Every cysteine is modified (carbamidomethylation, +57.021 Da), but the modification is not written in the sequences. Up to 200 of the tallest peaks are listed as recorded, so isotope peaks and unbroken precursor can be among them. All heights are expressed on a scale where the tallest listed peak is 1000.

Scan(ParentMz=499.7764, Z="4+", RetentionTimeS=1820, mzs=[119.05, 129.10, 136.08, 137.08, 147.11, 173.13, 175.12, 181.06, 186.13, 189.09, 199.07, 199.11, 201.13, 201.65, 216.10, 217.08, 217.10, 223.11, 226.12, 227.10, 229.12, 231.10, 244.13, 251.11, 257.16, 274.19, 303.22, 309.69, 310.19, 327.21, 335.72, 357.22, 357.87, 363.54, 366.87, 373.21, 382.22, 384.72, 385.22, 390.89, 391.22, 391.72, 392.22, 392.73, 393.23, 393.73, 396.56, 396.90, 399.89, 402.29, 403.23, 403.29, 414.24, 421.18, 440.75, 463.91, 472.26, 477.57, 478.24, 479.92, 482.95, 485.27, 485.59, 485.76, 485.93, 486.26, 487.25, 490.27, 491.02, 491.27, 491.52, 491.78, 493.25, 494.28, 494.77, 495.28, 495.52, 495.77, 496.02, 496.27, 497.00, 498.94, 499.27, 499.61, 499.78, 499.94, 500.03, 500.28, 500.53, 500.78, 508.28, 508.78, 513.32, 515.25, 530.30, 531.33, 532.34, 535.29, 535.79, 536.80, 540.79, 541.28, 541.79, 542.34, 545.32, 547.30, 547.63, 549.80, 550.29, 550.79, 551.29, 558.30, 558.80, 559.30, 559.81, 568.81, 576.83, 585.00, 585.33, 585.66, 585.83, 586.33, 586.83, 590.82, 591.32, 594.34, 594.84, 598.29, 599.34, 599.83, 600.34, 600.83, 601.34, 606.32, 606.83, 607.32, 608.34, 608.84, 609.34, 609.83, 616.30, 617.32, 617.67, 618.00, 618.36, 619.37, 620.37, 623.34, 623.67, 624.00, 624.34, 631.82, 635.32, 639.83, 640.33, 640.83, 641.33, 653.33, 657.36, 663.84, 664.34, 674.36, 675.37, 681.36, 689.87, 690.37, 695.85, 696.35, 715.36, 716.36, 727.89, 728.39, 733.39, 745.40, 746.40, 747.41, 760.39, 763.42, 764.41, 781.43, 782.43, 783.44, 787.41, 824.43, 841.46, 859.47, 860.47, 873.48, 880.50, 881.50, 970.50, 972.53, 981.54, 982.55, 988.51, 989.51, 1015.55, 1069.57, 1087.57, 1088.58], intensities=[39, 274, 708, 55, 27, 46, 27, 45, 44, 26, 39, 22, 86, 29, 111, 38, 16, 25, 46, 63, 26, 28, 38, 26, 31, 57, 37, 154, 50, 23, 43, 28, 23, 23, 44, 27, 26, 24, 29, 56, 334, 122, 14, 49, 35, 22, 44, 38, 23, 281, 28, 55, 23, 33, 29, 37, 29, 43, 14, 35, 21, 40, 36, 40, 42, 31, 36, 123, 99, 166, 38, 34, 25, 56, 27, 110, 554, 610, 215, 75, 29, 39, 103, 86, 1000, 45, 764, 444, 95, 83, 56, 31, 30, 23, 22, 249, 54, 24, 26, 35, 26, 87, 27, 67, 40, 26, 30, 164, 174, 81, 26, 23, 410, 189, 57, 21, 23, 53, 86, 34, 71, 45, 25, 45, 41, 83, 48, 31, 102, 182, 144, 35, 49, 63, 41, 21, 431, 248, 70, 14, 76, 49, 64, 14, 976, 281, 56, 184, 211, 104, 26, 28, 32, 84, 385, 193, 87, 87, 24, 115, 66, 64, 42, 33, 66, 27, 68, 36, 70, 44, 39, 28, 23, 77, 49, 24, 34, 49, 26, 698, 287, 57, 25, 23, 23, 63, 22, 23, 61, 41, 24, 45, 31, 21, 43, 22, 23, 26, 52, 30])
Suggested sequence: KDLGKKDTETVYSEVRK (99%)
Chemical formula: C86H146N24O30; Calculated mass: 1995.0637 Da; Mass error: +6.4 ppm; Matched intensity: 73%; Cleavages seen: 15 of 16
Marked peaks: 147.11 (y1), 303.22 (y2), 402.29 (y3), 201.65 (y3++), 531.33 (y4), 618.36 (y5), 309.69 (y5++), 781.43 (y6), 391.22 (y6++), 880.50 (y7), 440.75 (y7++), 981.54 (y8), 491.27 (y8++), 606.32 (y10++), 663.84 (y11++), 485.59 (y12+++), 547.30 (y14+++), 585.00 (y15+++), 623.34 (y16+++), 244.13 (b2), 357.22 (b3), 414.24 (b4), 335.72 (b6++), 1015.55 (b9), 508.28 (b9++), 558.80 (b10++), 608.34 (b11++), 689.87 (b12++), 733.39 (b13++), 129.10 (y1-H2O), 513.32 (y4-H2O), 257.16 (y4-H2O++), 763.42 (y6-H2O), 382.22 (y6-H2O++), 226.12 (b2-H2O), 227.10 (b2-NH3), 199.11 (b4-NH3++), 327.21 (b6-NH3++), 384.72 (b7-NH3++), 549.80 (b10-H2O++), 550.29 (b10-NH3++), 599.34 (b11-H2O++), 599.83 (b11-NH3++), 681.36 (b12-NH3++), 495.28 (parent-H2O++++), 495.52 (parent-NH3++++), 499.78 (parent++++), 173.13 (int. TV-CO), 186.13 (int. GK), 189.09 (int. DT-CO), 199.07 (int. DT-H2O), 201.13 (int. TV), 217.08 (int. DT), 223.11 (int. YS-CO), 229.12 (int. DL), 231.10 (int. TE), 251.11 (int. YS), 385.22 (int. EVR), 472.26 (int. SEVR), 136.08 (imm. Y), 137.08 (imm. Y 13C), 310.19 (y5++ 13C), 391.72 (y6++ 13C), 392.22 (y6++ 13C2), 403.29 (y3 13C), 485.93 (y12+++ 13C), 486.26 (y12+++ 13C2), 491.78 (y8++ 13C), 495.77 (parent-NH3++++ 13C), 496.02 (parent-NH3++++ 13C2), 496.27 (parent-NH3++++ 13C3), 500.03 (parent++++ 13C), 500.28 (parent++++ 13C2), 500.53 (parent++++ 13C3), 508.78 (b9++ 13C), 547.63 (y14+++ 13C), 550.79 (b10-NH3++ 13C), 551.29 (b10-NH3++ 13C2), 559.30 (b10++ 13C), 559.81 (b10++ 13C2), 585.33 (y15+++ 13C), 585.66 (y15+++ 13C2), 606.83 (y10++ 13C), 607.32 (y10++ 13C2), 608.84 (b11++ 13C), 609.34 (b11++ 13C2), 619.37 (y5 13C), 620.37 (y5 13C2), 623.67 (y16+++ 13C), 624.00 (y16+++ 13C2), 624.34 (y16+++ 13C3), 664.34 (y11++ 13C), 690.37 (b12++ 13C), 782.43 (y6 13C), 783.44 (y6 13C2), 881.50 (y7 13C), 982.55 (y8 13C)

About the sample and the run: The specimen is from Homo sapiens. Precursor fragmentation: HCD.